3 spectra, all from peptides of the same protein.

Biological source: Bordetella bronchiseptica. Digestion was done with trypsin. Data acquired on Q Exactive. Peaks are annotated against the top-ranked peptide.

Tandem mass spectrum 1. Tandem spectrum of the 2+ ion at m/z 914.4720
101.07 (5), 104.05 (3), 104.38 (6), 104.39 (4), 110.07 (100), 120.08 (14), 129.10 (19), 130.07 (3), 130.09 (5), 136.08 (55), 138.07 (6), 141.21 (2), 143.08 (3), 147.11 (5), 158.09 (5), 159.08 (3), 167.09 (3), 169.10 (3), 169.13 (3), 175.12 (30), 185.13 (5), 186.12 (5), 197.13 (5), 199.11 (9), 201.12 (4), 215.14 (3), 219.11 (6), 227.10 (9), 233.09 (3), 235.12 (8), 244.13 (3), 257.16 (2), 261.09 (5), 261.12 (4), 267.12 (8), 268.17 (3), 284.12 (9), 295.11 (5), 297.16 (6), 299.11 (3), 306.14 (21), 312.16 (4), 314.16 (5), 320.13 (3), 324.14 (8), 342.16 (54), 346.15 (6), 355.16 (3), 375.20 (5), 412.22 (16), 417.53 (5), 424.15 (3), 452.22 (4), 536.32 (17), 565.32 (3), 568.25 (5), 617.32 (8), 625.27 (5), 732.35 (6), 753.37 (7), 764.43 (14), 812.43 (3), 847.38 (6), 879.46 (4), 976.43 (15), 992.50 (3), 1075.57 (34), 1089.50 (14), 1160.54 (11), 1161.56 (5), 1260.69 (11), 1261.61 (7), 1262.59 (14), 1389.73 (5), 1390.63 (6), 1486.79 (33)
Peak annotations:
imm. H	110.07
imm. F	120.08
y1-NH3	158.09
int. PV-CO	169.13
y1	175.12
int. GK	186.12
int. PV	197.13
int. PE-CO	199.11
int. TL	215.14
int. PE	227.10
int. HP	235.12
int. PEG	284.12
int. PVD	312.16
a3	314.16
b3-H2O	324.14
b3	342.16
int. PEGK	412.22
y4	536.32
b5	568.25
b6	625.27
b7	753.37
y6	764.43
y14^2+	812.43
y7	879.46
y9	1075.57
y11	1260.69
y12	1389.73
y13	1486.79
Assignment: FGHPEGKPVDLDTLFR
Confidence: 99%
Further peaks fit a co-eluting peptide: AAYMETAIEDDEIAER, charge 2, m/z 913.91; its peaks: b2 143.08, b3 306.14, y3 375.20, y5 617.32, y6 732.35, y7 847.38, y8 976.43, y9 1089.50, y10 1160.54, y12 1390.63

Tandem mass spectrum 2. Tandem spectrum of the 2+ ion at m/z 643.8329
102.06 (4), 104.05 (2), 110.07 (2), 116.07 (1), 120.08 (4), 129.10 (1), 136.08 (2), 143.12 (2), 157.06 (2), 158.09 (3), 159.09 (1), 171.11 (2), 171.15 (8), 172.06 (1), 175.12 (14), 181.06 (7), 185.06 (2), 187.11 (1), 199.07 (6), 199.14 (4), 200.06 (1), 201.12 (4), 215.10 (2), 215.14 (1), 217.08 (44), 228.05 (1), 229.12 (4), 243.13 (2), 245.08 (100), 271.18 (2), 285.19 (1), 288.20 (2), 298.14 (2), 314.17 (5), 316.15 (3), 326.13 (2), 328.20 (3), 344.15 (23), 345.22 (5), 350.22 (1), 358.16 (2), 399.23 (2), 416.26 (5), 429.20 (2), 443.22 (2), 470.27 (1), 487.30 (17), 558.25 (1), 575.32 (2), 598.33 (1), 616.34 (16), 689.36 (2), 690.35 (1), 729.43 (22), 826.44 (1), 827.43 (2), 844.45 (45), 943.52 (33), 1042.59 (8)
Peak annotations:
imm. E	102.06
int. GI-CO	143.12
y1-NH3	158.09
int. GI	171.11
int. VV-CO	171.15
y1	175.12
int. VD-CO	187.11
int. VV	199.14
int. EV-CO	201.12
int. VD	215.10
int. LE-CO	215.14
a2	217.08
int. EV	229.12
int. LE	243.13
b2	245.08
y2-NH3	271.18
y2	288.20
int. VVD	314.17
a3	316.15
b3-H2O	326.13
y3-NH3	328.20
b3	344.15
y3	345.22
int. DLE	358.16
y4-NH3	399.23
y4	416.26
int. DLEA	429.20
b4	443.22
y5-NH3	470.27
y5	487.30
y6-H2O	598.33
y6	616.34
y7	729.43
y8-H2O	826.44
y8-NH3	827.43
y8	844.45
y9	943.52
y10	1042.59
Assignment: DEVVDLEAAGIR
Confidence: 99%

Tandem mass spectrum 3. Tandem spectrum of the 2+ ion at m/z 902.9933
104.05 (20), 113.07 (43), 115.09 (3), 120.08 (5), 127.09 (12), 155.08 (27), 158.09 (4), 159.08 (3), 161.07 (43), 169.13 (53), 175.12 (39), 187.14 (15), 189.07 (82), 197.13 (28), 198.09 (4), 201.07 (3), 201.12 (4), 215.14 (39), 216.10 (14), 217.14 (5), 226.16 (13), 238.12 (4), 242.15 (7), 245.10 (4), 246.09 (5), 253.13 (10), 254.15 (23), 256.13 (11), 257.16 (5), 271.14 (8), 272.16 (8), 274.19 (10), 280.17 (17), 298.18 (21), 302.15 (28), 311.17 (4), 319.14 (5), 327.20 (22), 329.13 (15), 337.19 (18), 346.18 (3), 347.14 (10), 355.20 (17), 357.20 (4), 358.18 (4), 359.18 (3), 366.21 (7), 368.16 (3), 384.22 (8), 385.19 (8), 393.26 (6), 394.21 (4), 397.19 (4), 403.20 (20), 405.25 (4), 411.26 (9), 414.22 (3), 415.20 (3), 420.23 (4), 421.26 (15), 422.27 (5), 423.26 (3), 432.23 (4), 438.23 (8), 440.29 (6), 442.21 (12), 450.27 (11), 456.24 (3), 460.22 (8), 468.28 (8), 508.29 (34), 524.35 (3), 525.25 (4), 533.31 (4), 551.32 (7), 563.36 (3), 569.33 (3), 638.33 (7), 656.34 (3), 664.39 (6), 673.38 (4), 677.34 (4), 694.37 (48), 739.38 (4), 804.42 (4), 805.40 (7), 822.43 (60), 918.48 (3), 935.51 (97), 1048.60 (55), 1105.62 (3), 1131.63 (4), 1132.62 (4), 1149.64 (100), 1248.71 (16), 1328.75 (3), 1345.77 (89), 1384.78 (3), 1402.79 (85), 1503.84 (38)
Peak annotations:
imm. M	104.05
imm. F	120.08
int. GP-CO	127.09
int. GP	155.08
y1-NH3	158.09
int. TG	159.08
a2	161.07
int. PV-CO	169.13
y1	175.12
int. LT-CO	187.14
b2	189.07
int. PV	197.13
int. VT	201.12
int. LT	215.14
int. TGP-H2O	238.12
int. LQ	242.15
int. GPV	254.15
int. TGP	256.13
y2-NH3	257.16
int. LTG	272.16
y2	274.19
int. PVT-H2O	280.17
int. PVT	298.18
b3	302.15
int. MLT	346.18
int. TGPV	355.20
b4-H2O	385.19
b4	403.20
int. PVTI	411.26
y3	421.26
a5	432.23
b5-H2O	442.21
b5	460.22
y4	508.29
int. PVTIL	524.35
b7-H2O	638.33
b7	656.34
y11^2+	673.38
y5-NH3	677.34
y5	694.37
b8-H2O	739.38
y6-H2O	804.42
y6-NH3	805.40
y6	822.43
y7-NH3	918.48
y7	935.51
y8	1048.60
y9-H2O	1131.63
y9-NH3	1132.62
y9	1149.64
y10	1248.71
y11-NH3	1328.75
y11	1345.77
y12-H2O	1384.78
y12	1402.79
y13	1503.84
Assignment: GMLTGPVTILQWSFVR
Confidence: 99%

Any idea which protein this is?
5-methyltetrahydropteroyltriglutamate--homocysteine methyltransferase (metE, Q7WKM7).

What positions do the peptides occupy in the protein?
FGHPEGKPVDLDTLFR (83-98), GMLTGPVTILQWSFVR (561-576), DEVVDLEAAGIR (594-605).

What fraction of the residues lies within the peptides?
6% of the sequence (44 out of 764 residues).